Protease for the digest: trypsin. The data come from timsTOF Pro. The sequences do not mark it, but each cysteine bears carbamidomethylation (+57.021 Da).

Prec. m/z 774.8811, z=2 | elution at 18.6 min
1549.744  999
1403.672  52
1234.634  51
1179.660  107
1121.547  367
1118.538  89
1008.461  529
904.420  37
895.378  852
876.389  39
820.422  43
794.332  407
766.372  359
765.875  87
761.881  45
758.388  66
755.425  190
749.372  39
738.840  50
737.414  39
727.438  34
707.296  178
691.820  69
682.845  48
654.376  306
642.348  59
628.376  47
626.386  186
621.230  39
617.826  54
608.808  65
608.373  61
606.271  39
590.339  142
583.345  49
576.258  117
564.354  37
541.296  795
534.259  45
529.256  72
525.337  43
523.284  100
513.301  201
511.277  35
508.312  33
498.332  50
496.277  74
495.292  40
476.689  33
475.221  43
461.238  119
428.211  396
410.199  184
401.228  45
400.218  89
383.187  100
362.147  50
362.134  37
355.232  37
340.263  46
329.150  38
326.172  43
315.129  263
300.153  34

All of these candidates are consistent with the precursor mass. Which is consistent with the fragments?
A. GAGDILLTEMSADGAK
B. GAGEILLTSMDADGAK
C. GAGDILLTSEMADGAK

Best fit: B
Per candidate, the matched b and y ions number 1 for A, 14 for B and 1 for C.

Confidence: firm
Peak labels: 300.15 is internal-GEI | 315.13 is b4 | 400.22 is a5 | 410.20 is b5-H2O | 428.21 is b5 | 461.24 is y5 | 513.30 is a6 | 523.28 is b6-H2O | 541.30 is b6 | 576.26 is y6 | 608.81 is y12-H2O++ | 617.83 is y12++ | 626.39 is a7 | 654.38 is b7 | 707.30 is y7 | 737.41 is b8-H2O | 755.43 is b8 | 765.88 is precursor-H2O++ | 766.37 is precursor-NH3++ | 794.33 is y8 | 895.38 is y9 | 1008.46 is y10 | 1121.55 is y11 | 1234.63 is y12 | 1403.67 is y14-NH3